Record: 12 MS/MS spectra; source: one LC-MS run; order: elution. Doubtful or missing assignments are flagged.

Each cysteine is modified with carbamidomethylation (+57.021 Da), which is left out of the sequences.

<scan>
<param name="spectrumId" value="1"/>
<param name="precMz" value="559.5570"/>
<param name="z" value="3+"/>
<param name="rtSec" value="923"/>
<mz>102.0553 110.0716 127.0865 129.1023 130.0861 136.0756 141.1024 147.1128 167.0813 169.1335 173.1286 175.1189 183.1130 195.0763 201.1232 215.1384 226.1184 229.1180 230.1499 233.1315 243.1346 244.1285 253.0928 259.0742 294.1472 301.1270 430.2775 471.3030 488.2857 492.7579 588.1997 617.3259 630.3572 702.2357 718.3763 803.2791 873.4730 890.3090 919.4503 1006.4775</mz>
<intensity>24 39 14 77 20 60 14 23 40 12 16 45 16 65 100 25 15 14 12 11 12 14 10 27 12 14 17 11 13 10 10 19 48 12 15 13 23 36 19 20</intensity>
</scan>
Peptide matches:
#1 EM(ox)LYHDGDYNEM(ox)K [55%]
Peak annotations: a1+ (102.0553); immonium H (110.0716); y1-H2O+ (129.1023); y1-NH3+ (130.0861); immonium Y (136.0756); y1+ (147.1128); y2-CH4SO+ (230.1499); b2-H2O+ (259.0742); y2+ (294.1472)
Likely co-fragmented peptide: LSSNTEAIER, charge 2, m/z 560.29; its peaks: y1+ (175.1189); b2+ (201.1232); y4+ (488.2857); y5+ (617.3259); y6+ (718.3763); y8+ (919.4503); y9+ (1006.4775)

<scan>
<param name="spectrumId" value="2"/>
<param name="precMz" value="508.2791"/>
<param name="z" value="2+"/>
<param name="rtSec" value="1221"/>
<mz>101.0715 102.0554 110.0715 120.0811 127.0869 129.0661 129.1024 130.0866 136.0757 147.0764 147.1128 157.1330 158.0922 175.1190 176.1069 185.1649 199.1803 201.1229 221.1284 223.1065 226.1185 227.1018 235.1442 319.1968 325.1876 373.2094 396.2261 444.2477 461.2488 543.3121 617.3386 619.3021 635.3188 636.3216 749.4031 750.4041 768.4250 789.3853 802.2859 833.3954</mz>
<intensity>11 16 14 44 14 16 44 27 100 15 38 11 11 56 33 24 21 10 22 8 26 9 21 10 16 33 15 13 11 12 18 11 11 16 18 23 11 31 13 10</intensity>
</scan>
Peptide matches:
#1 ILGDGVSGAAR [80%]
Peak annotations: y1-NH3+ (158.0922); y1+ (175.1190); a2+ (199.1803); y5+ (461.2488); y7+ (617.3386); y9+ (789.3853)
Likely co-fragmented peptide: FTPQVAPEK, charge 2, m/z 508.77; its peaks: y1+ (147.1128); y3+ (373.2094); y4+ (444.2477); y5+ (543.3121); y7+ (768.4250)

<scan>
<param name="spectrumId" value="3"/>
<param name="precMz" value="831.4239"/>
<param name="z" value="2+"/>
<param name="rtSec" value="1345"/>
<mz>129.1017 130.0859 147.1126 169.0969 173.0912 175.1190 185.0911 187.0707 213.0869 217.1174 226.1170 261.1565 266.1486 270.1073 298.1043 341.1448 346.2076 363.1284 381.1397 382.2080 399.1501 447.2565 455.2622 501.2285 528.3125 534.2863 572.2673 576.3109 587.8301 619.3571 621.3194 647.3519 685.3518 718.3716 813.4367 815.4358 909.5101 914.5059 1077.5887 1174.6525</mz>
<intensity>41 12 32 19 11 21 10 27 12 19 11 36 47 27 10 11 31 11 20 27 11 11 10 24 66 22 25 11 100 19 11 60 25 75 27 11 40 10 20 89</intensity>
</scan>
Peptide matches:
#1 GAPDRMVKLCSTQAK [85%]
Peak annotations: y1-H2O+ (129.1017); y1-NH3+ (130.0859); y1+ (147.1126); b3+ (226.1170); b4+ (341.1448); y3+ (346.2076); y4+ (447.2565); y5+ (534.2863)

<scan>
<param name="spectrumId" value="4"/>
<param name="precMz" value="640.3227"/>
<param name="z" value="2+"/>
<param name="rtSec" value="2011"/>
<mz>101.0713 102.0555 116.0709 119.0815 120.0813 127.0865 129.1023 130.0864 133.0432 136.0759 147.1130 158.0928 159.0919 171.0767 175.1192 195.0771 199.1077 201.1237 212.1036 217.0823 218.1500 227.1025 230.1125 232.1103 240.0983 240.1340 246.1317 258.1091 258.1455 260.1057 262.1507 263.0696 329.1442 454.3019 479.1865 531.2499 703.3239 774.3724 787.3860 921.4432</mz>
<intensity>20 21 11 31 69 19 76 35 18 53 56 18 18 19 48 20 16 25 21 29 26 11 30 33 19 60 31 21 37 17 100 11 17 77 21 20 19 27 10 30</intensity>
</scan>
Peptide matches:
#1 TQM(ox)TSNFPPIK [55%]
Peak annotations: immonium Q (101.0713); immonium F (120.0813); y1-H2O+ (129.1023); y1-NH3+ (130.0864); y1+ (147.1130); b2-H2O+ (212.1036); b2+ (230.1125); y4+ (454.3019)

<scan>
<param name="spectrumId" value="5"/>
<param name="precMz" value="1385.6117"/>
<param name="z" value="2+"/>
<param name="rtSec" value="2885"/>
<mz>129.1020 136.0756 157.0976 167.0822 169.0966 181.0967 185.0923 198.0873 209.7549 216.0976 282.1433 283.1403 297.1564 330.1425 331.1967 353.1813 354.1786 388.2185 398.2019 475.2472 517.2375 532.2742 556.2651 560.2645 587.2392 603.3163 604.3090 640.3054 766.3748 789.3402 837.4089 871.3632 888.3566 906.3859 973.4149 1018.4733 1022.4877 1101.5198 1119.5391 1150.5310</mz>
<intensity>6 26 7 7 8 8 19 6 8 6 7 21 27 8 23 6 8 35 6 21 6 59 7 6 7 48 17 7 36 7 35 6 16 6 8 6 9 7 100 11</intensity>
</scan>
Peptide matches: no confident match

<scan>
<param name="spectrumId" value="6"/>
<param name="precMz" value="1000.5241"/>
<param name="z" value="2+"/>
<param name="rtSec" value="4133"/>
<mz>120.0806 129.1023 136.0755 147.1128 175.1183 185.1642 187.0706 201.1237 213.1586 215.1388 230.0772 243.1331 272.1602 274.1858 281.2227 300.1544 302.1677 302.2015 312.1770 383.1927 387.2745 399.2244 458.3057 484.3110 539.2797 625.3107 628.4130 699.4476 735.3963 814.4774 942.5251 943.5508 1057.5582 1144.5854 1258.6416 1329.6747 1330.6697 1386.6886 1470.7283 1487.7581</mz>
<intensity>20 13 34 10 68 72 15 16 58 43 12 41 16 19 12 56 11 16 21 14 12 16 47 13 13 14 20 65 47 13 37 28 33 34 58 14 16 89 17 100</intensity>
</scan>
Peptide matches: no confident match

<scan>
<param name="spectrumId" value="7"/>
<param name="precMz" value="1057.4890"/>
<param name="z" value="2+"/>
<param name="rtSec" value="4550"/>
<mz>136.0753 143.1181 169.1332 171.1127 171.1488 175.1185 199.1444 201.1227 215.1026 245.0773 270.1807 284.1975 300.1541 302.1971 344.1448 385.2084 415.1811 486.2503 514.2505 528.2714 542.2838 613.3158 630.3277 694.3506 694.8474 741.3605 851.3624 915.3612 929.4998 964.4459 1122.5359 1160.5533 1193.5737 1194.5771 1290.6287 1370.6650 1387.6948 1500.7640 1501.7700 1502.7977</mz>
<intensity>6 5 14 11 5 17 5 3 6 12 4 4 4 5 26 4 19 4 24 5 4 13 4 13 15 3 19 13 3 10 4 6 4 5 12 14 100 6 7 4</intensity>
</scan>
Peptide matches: no confident match
Part of the spectrum fits: AVVDEVLPPAYLSEQNNVR, charge 2, m/z 1057.05; its peaks: b2+ (171.1127); y1+ (175.1185); b3+ (270.1807); b4+ (385.2084); b5+ (514.2505); b6+ (613.3158); y5+ (630.3277); y12+ (1387.6948)

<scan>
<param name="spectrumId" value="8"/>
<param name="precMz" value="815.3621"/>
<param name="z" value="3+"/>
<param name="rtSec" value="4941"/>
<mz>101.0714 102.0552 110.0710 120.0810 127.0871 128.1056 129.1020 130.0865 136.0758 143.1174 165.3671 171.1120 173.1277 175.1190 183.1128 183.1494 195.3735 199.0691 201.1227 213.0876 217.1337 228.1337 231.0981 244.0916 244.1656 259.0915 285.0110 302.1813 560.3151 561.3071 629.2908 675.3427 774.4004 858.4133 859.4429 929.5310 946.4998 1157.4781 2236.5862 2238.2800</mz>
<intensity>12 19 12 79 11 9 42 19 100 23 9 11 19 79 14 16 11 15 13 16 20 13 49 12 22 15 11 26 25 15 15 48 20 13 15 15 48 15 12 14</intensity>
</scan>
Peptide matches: no reliable match

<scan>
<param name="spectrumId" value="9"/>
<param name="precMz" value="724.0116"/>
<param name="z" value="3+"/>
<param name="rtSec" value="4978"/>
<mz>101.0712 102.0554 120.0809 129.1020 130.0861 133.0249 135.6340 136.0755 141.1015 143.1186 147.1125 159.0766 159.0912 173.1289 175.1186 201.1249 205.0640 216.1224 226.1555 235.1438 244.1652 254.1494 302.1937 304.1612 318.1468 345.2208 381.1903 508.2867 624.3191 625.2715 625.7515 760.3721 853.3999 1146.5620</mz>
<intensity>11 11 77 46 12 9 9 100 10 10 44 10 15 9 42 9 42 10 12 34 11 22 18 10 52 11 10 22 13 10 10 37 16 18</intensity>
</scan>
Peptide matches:
#1 M(ox)GIVYESDISDAIHDYAVR [90%]
Peak annotations: immonium E (102.0554); immonium Y (136.0755); int. IS-CO (173.1289); y1+ (175.1186); int. IS (201.1249); b2+ (205.0640); b3-CH4SO+ (254.1494); b3+ (318.1468); y3+ (345.2208); y4+ (508.2867); y6+ (760.3721); y10+ (1146.5620)

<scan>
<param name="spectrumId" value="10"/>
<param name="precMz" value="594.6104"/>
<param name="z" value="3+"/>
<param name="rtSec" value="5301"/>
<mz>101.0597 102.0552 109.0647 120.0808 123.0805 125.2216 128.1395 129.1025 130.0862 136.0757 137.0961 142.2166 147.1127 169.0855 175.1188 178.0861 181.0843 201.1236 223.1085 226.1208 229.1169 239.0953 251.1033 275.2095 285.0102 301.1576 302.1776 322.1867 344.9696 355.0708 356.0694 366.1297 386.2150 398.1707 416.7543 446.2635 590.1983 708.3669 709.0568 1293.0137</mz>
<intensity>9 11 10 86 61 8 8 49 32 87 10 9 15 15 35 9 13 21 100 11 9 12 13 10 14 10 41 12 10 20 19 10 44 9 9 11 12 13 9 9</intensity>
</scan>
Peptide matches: no reliable match

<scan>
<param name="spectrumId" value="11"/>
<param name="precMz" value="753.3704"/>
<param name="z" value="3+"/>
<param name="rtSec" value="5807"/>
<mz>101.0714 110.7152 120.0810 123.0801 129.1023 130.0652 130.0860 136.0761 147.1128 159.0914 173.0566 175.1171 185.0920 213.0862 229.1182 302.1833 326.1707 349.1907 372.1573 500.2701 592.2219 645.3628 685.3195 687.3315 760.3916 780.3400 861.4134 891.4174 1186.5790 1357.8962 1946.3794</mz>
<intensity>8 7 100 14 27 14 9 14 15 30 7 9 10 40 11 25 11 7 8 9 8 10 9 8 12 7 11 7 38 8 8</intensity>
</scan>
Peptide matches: none found

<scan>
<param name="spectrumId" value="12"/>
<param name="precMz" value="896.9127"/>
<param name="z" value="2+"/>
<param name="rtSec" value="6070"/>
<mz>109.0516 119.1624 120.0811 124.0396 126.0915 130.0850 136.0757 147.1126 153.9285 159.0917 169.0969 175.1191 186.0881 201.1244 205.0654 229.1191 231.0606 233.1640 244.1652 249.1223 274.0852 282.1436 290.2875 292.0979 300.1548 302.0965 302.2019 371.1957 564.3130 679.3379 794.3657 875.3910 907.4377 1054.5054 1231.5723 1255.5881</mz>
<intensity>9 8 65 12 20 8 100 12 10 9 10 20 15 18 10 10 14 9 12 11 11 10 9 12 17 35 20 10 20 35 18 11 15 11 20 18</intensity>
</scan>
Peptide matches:
#1 DDALFGWIEEQQEGR [70%]
Peak annotations: immonium F (120.0811); immonium W (159.0917); y1+ (175.1191); b2+ (231.0606); int. DAL (300.1548); b3+ (302.0965); y7+ (875.3910); y10+ (1231.5723)

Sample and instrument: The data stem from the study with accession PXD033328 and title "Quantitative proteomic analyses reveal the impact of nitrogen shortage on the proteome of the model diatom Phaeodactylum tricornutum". Sample species: Phaeodactylum tricornutum. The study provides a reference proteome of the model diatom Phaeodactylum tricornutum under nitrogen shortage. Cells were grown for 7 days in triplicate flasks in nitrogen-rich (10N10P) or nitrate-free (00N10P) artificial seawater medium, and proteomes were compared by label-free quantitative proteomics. The sample was digested using trypsin. Tandem mass spectra were obtained on Q Exactive HF by means of HCD fragmentation.